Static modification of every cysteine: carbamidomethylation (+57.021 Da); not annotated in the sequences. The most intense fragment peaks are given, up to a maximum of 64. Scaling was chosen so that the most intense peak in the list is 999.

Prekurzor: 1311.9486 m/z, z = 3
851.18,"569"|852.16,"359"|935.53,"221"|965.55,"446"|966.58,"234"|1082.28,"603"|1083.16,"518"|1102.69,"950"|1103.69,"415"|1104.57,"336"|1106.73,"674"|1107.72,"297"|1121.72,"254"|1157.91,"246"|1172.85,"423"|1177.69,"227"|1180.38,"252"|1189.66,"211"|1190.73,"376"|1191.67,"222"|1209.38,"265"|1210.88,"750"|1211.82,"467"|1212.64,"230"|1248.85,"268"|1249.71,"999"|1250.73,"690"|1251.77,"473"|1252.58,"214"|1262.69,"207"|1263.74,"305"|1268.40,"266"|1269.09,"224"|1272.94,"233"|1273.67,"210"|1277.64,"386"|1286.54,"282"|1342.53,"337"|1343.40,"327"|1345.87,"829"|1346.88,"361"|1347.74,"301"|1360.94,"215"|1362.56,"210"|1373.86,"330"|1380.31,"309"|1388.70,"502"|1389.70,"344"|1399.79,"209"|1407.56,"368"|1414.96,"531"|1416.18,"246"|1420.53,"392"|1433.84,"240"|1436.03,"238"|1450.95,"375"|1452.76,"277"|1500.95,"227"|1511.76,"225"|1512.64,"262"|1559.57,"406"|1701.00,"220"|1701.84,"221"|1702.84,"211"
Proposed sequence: KNAGRPPVDADYDEGDADDELDETPAAPAPVAEAAKPR (very likely)
PTMs: none; Elemental formula: C166H257N47O64; Calculated mass: 3932.8300 Da; Precursor mass error: -1.5 ppm; Bond coverage: 10 of 37; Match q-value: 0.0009; Species: Chlamydomonas reinhardtii; Measured neutral mass: 3932.824 Da; Order not shown by the fragments: K1-D9, A10-D11, Y12-D13, E14-D16, D18-D22, E23-T24, P28-R38
Fragment annotation: b16++ 851.18; b9 935.53; y21++ 1082.28; y11 1106.73; y11 isotope 1107.72; b11 1121.72; y12 1177.69; b22++ 1180.38; y13 1248.85; y25++ 1268.40; y14 1345.87; y14 isotope 1346.88; b13 1399.79; y27++ 1407.56; b27++ 1414.96; b14-NH3 1511.76; b14-NH3 isotope 1512.64

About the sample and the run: The material is from Chlamydomonas reinhardtii. Experimental condition: run type: fraction series; strain: UTEX 2337 (cell wall-less); material: whole cells; extract: nuclear extract (CelLytic PN kit); method: size exclusion fractionation (BioSep-SEC-s4000), Orbitrap Fusion; fraction: 27. Cleaved with trypsin. Fragment masses are of low resolution, good to about 0.5 m/z.